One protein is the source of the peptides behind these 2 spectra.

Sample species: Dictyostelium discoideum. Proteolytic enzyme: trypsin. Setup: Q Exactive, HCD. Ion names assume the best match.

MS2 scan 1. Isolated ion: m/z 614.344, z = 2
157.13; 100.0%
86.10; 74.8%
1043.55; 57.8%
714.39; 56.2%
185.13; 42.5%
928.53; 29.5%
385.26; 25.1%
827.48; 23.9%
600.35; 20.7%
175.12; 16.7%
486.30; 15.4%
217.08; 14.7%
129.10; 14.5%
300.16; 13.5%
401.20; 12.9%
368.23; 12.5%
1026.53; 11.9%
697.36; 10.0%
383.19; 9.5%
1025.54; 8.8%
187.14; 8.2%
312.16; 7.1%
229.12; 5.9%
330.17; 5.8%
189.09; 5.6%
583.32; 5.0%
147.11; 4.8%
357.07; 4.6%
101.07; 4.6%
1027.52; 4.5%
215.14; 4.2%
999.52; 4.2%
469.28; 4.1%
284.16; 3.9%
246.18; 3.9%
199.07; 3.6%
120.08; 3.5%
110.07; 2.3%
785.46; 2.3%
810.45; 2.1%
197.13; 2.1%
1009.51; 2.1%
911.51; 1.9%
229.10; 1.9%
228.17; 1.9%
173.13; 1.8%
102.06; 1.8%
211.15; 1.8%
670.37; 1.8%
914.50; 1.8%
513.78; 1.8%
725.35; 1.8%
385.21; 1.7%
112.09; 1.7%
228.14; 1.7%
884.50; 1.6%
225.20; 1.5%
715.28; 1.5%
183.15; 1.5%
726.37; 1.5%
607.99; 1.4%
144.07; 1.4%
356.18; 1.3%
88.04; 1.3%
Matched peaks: 175.12 y1 +R, 385.26 y3 +PI, 486.30 y4 +T, 600.35 y5 +N, 714.39 y6 +N, 827.48 y7 +L, 928.53 y8 +T, 1043.55 y9 +D, 185.13 b2 +AL, 300.16 b3 +D, 401.20 b4 +T, 368.23 y3-17, 469.28 y4-17, 583.32 y5-17, 697.36 y6-17, 810.45 y7-17, 1025.54 y9-18, 1026.53 y9-17, 383.19 b4-18, 725.35 b7-17, 157.13 a2, 183.15 internal PI-28, 187.14 internal TL-28, 189.09 internal DT-28, 197.13 internal TL-18, 199.07 internal DT-18, 211.15 internal PI, 215.14 internal TL, 217.08 internal DT, 228.14 internal LN, 229.10 internal NN, 229.12 internal LD, 312.16 internal LDT-18, 330.17 internal LDT, 86.10 imm L/I, 88.04 imm D, 112.09 imm R-17
Suggested sequence: ALDTLNNTPIR
Confidence: 99%

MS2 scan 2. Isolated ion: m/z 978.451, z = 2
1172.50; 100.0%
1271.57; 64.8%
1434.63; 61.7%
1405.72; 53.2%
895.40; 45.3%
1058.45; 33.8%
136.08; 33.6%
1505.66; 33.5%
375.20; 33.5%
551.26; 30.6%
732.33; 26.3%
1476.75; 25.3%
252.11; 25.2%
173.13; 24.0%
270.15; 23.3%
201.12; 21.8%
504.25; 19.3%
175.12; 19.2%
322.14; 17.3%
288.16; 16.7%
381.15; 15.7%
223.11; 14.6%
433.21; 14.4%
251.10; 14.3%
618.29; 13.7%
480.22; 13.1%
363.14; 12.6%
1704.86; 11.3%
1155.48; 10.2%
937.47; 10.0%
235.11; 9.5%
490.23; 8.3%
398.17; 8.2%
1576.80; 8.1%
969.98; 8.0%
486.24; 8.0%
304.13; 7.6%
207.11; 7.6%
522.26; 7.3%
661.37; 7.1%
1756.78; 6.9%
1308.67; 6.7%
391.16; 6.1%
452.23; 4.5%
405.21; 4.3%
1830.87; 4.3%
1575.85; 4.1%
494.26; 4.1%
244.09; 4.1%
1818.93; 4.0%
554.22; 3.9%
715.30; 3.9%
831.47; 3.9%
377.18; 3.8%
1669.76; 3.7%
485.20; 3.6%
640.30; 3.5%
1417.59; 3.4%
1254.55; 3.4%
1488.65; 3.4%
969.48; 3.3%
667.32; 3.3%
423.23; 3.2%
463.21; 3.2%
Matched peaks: 175.12 y1 +R, 375.20 y3 +AE, 490.23 y4 +D, 618.29 y6 +GA, 732.33 y7 +N, 895.40 y8 +Y, 1058.45 y9 +Y, 1172.50 y10 +N, 1271.57 y11 +V, 1434.63 y12 +Y, 1505.66 y13 +A, 201.12 b2 +SL, 288.16 b3 +S, 522.26 b5 +YA, 715.30 y7-17, 1155.48 y10-17, 1254.55 y11-17, 1417.59 y12-17, 1488.65 y13-17, 270.15 b3-18, 433.21 b4-18, 504.25 b5-18, 667.32 b6-18, 173.13 a2, 494.26 a5, 207.11 internal YA-28, 223.11 internal SY-28, 235.11 internal YA, 244.09 internal GAD, 251.10 internal SY, 304.13 internal SYA-18, 322.14 internal SYA, 377.18 internal YVN, 398.17 internal YAY, 485.20 internal SYAY, 136.08 imm Y
Suggested sequence: SLSYAYVNYYNGADAER
Confidence: 99%

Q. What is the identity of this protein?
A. Polyadenylate-binding protein 1-A (pabpc1A, Q54BM2).

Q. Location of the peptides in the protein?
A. SLSYAYVNYYNGADAER (50-66), ALDTLNNTPIR (67-77).

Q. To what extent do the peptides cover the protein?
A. 5% of the protein: 28 of 565 residues.